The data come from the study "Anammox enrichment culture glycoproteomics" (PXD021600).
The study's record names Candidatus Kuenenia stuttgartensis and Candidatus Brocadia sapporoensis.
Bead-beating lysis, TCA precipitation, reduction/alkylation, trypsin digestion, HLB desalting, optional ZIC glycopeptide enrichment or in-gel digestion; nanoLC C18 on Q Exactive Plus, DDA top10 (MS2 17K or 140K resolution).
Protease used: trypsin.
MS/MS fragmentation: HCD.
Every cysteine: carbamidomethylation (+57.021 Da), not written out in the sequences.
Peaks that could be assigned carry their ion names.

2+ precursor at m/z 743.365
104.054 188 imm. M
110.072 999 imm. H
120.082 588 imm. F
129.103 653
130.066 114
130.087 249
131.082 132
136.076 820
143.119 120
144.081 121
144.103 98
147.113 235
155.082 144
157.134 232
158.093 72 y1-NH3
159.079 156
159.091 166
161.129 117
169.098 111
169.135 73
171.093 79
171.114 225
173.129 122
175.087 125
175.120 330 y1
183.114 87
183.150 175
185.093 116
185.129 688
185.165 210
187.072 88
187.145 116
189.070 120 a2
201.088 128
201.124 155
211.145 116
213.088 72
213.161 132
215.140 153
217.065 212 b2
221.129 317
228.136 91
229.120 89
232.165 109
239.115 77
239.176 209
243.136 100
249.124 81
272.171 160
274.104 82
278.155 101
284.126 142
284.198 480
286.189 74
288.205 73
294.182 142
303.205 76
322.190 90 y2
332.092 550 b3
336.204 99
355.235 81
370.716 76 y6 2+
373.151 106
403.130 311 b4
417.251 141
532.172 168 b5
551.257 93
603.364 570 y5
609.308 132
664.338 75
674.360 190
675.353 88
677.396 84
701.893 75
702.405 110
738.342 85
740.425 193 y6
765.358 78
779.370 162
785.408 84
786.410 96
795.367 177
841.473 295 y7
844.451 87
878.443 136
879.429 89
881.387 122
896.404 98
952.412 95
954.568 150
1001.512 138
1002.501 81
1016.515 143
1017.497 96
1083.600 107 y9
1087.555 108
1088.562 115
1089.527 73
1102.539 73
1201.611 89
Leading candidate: (fo)-GMDAELTHPAIFR
Chance of being right: 0.85
Other contenders: none close
Mods: formylation on the N-terminus
Molecular formula: C65H100N18O20S
Calculated mass: 1484.7082 Da
Share of listed intensity explained: 28%
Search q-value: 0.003
Organism: Kuenenia stuttgartiensis
Measured neutral mass: 1484.715 Da
Order taken from the database: G1-M2, P9-I11